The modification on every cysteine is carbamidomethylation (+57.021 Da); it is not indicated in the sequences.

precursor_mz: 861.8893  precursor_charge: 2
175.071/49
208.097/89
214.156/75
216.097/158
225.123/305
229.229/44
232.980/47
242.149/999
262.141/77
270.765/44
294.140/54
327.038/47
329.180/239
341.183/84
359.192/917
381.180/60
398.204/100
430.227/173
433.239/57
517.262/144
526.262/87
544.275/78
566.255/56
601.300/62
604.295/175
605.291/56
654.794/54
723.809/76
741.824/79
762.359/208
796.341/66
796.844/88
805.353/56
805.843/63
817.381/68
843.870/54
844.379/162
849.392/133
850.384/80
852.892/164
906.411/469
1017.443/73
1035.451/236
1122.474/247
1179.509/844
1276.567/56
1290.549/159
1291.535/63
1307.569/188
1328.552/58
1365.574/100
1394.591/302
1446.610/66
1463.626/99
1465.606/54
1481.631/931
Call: LQSSQGSEGSGTSSAPDK
Assignment confidence: confident
Formula: C67H111N21O32; Error: -3.7 ppm; Intensity explained: 84%; Bond coverage: 15 of 17; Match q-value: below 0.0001; Measured neutral mass: 1721.764 Da; Order not fixed by the main ion series: G11-T12, D17-K18
Peaks accounted for:
175.071/49 <int. SS>
208.097/89 <none>
214.156/75 <a2>
216.097/158 <int. QS>
225.123/305 <b2-NH3>
229.229/44 <none>
232.980/47 <none>
242.149/999 <b2>
262.141/77 <y2>
270.765/44 <none>
294.140/54 <none>
327.038/47 <none>
329.180/239 <b3>
341.183/84 <y3-H2O>
359.192/917 <y3>
381.180/60 <none>
398.204/100 <b4-H2O>
430.227/173 <y4>
433.239/57 <none>
517.262/144 <y5>
526.262/87 <b5-H2O>
544.275/78 <b5>
566.255/56 <none>
601.300/62 <b6>
604.295/175 <y6>
605.291/56 <none>
654.794/54 <none>
723.809/76 <none>
741.824/79 <none>
762.359/208 <y8>
796.341/66 <y17-H2O++>
796.844/88 <y17-NH3++>
805.353/56 <y17++>
805.843/63 <none>
817.381/68 <b8>
843.870/54 <none>
844.379/162 <none>
849.392/133 <y9>
850.384/80 <none>
852.892/164 <p-H2O++>
906.411/469 <y10>
1017.443/73 <y11-H2O>
1035.451/236 <y11>
1122.474/247 <y12>
1179.509/844 <y13>
1276.567/56 <none>
1290.549/159 <y14-NH3>
1291.535/63 <none>
1307.569/188 <y14>
1328.552/58 <none>
1365.574/100 <none>
1394.591/302 <y15>
1446.610/66 <none>
1463.626/99 <y16-H2O>
1465.606/54 <none>
1481.631/931 <y16>

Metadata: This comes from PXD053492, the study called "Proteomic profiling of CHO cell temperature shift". The sample material stems from Cricetulus griseus. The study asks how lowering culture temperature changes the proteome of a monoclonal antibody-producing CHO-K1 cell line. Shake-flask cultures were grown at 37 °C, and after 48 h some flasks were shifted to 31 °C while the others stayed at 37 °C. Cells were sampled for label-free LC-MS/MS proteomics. Recorded for this sample: strain: CHO-K1 (monoclonal antibody producing); material: cells; medium: SFM-II; treatment: 37 °C (no shift). Digest: trypsin. Acquisition details: instrument Orbitrap Eclipse, fragmentation HCD.